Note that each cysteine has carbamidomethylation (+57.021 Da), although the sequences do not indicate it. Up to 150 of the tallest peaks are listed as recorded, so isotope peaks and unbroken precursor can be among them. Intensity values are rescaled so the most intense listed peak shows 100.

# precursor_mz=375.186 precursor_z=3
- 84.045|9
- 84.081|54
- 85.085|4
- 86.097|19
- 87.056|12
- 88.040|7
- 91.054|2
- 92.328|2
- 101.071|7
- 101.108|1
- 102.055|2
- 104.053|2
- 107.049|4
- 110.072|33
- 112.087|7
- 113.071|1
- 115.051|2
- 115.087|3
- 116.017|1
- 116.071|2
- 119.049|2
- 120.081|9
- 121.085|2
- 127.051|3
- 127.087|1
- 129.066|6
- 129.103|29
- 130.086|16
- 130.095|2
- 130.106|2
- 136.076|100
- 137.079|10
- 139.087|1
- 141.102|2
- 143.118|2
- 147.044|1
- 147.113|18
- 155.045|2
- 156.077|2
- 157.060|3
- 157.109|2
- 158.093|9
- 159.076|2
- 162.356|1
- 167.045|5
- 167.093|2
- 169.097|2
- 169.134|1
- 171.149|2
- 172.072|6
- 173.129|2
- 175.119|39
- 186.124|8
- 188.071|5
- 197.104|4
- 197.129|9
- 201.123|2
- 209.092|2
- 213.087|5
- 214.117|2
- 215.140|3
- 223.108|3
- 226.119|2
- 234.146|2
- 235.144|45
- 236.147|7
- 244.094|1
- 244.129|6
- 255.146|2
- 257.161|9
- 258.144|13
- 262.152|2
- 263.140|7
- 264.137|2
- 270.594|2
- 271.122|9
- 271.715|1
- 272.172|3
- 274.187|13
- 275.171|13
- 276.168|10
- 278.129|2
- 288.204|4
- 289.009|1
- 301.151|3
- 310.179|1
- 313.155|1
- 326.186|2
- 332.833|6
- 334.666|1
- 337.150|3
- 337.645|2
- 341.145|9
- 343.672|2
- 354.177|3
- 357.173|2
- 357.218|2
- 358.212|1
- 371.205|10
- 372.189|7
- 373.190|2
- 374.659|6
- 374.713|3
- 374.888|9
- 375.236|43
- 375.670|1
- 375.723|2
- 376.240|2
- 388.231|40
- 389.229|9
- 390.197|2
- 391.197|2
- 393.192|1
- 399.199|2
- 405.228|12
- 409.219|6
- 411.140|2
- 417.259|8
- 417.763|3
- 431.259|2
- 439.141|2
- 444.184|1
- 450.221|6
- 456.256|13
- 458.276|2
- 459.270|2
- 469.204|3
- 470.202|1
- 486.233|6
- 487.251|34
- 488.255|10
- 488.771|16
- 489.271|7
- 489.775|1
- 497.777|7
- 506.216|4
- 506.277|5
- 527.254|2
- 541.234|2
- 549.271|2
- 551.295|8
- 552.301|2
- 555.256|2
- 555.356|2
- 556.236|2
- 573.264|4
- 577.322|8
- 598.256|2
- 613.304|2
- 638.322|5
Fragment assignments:
| m/z | ion |
|---|---|
| 136.08 | imm. Y |
| 84.08 | imm. K-NH3 |
| 388.23 | y3 |
| 175.12 | y1 |
| 274.19 | y2 |
| 87.06 | imm. N |
| 137.08 | imm. Y 13C |
| 371.21 | y3-NH3 |
| 257.16 | y2-NH3 |
| 158.09 | y1-NH3 |
| 551.30 | y4 |
| 186.12 | b2 |
| 372.19 | b4 |
| 88.04 | imm. D |
| 112.09 | imm. R-NH3 |
| 486.23 | b5 |
| 638.32 | y5 |
| 573.26 | b6 |
| 85.09 | imm. K-NH3 13C |
| 301.15 | b3 |
| 354.18 | b4-H2O |
| 469.20 | b5-NH3 |
| 555.26 | b6-H2O |
| 556.24 | b6-NH3 |
| 552.30 | y4 13C |
| 278.13 | b6-H2O(2+) |
| 169.10 | b2-NH3 |
| 157.11 | y1-H2O |
| 373.19 | b4 13C |
| 244.09 | int. GDA |
| 101.11 | a1 |
Ranked matches: {"KGDANSYNVR": 0.90}
Molecular formula: C46H74N16O17; Intensity explained: 36%; Bond coverage: 8 of 9; Measured neutral mass: 1122.536 Da; Residues whose order the peaks leave open: K1-G2

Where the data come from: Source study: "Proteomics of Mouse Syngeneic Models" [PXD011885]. Derived from Mus musculus. Digested with trypsin. The fragmentation method was HCD, and the measurements were made on Q Exactive.